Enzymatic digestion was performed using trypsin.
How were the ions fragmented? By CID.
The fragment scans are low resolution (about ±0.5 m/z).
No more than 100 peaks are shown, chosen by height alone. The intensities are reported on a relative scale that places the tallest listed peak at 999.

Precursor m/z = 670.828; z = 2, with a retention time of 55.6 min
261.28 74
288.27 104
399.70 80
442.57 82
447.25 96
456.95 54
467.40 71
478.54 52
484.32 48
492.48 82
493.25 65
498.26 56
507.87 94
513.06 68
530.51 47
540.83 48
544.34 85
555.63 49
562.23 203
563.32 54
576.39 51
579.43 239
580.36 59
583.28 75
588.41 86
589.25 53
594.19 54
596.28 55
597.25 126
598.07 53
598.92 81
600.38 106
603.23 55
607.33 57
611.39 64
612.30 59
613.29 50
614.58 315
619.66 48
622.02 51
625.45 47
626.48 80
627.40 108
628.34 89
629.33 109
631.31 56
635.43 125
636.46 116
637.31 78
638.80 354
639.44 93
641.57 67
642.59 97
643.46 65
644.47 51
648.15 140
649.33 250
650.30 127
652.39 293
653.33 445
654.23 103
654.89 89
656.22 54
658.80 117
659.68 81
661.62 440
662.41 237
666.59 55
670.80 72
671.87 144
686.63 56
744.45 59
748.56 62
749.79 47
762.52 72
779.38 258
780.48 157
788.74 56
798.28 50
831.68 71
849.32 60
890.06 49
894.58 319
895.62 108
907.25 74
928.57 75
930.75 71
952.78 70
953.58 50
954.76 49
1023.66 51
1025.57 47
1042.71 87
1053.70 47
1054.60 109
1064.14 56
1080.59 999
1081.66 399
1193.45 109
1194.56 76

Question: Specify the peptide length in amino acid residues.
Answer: Its length is 12 residues.

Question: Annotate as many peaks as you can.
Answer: 288.27 y2, 492.48 y4, 579.43 y5, 779.38 y7, 894.58 y8, 1023.66 y9, 1080.59 y10, 540.83 y10(2+), 614.58 y11(2+), 261.28 b2, 447.25 b4, 562.23 b5, 649.33 y6-NH3, 544.34 b5-H2O, 744.45 b7-H2O, 661.62 p-H2O(2+), 563.32 b5 isotope, 580.36 y5 isotope, 650.30 y6-NH3 isotope, 780.48 y7 isotope, 895.62 y8 isotope, 1081.66 y10 isotope

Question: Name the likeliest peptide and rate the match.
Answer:
- LM[Oxidation]GEDISSGFLR [0.99]

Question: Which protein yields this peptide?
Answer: DUF8201 domain-containing protein (SAMN02745229_02044, A0A1M5Z820, Butyrivibrio fibrisolvens), residues 614 to 625.